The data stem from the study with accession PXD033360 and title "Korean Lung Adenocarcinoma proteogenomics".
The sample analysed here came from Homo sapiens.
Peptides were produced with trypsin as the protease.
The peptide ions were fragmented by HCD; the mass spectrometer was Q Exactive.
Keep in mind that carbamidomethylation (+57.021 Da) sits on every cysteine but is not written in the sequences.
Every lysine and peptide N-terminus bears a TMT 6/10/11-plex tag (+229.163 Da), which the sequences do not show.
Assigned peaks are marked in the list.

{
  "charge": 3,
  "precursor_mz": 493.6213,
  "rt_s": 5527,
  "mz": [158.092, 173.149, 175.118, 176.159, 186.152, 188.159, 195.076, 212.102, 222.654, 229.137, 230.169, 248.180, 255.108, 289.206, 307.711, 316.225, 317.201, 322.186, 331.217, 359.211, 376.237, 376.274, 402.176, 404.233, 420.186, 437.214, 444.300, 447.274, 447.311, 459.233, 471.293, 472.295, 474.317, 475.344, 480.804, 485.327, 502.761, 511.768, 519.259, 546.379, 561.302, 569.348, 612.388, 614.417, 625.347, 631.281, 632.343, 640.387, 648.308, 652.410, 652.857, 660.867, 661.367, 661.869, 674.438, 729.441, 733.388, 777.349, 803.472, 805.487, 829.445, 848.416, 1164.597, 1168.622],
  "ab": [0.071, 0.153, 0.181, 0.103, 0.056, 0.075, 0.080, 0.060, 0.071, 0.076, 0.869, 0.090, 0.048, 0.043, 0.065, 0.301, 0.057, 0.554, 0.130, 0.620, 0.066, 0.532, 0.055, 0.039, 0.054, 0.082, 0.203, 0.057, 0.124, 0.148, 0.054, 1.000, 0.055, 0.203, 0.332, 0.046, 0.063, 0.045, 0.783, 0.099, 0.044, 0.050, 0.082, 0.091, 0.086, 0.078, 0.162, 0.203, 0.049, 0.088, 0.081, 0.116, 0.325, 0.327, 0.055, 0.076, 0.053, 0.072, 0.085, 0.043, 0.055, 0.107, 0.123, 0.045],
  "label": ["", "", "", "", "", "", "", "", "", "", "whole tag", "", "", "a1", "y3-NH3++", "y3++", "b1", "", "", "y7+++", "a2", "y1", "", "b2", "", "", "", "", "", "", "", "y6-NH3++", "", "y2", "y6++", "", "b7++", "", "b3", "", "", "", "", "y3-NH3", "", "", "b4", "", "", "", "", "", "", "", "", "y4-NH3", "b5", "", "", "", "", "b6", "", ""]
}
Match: SSDLTDRVK (prob. 90%)
Calculated monoisotopic mass: 1477.8506 Da
Mass error: -5.8 ppm
Explained intensity: 53%
Bonds covered: 8 of 8
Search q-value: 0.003
Protein match: Aquaporin-1 (AQP1, P29972)
Organism: Homo sapiens
Order taken from the database: none